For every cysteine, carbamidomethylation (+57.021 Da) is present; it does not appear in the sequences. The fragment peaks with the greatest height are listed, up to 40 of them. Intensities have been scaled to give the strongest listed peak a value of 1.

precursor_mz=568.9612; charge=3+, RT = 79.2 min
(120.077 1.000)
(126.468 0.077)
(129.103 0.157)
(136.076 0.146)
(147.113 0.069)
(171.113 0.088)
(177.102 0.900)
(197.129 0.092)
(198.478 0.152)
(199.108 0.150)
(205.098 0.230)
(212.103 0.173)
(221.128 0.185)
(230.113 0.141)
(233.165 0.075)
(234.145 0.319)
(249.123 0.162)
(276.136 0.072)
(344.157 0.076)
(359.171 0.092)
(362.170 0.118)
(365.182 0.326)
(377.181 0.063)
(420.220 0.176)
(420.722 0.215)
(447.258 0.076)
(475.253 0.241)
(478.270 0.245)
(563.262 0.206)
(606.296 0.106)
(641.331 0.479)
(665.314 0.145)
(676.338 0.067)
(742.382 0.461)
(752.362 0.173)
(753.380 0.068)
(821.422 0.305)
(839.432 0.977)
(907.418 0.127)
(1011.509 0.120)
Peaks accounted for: 129.103 [y1-H2O] | 136.076 [immonium Y] | 147.113 [y1] | 171.113 [internal PT-CO] | 177.102 [a2] | 199.108 [internal PT] | 205.098 [b2] | 212.103 [internal QT-H2O] | 221.128 [internal TF-CO] | 230.113 [internal QT] | 234.145 [y2] | 249.123 [internal TF] | 276.136 [internal FQ] | 359.171 [internal FQT-H2O] | 362.170 [internal PTY] | 365.182 [y3] | 377.181 [internal FQT] | 420.220 [y7++] | 475.253 [internal PTYL] | 478.270 [y4] | 563.262 [b5-H2O] | 606.296 [internal PTYLM] | 641.331 [y5] | 676.338 [b6-H2O] | 742.382 [y6] | 821.422 [y7-H2O] | 839.432 [y7] | 1011.509 [y9]
Likeliest peptide: GFQTFITAPTYLMSK (very strong, 99%)
Modified residues: none
Elemental formula: C80H121N17O22S
Calculated mass: 1703.8593 Da
Precursor mass error: +1.5 ppm
Bonds covered: 9 of 14
Protein match: Enoyl reductase (ER) domain-containing protein (SMACR_00250, A0A8S9A423)
Residues: 119-133
Observed mass: 1703.862 Da

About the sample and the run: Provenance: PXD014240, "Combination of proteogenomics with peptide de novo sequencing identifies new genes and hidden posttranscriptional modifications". Sample source (organism): Sordaria macrospora. Recorded for this sample: strain: R19027 (wild type); genotype: wild type; genome: PRJNA391581; material: mycelium; time: 7 days; medium: BMM liquid medium; method: trypsin digestion, pH 8. Enzyme used for proteolysis: trypsin.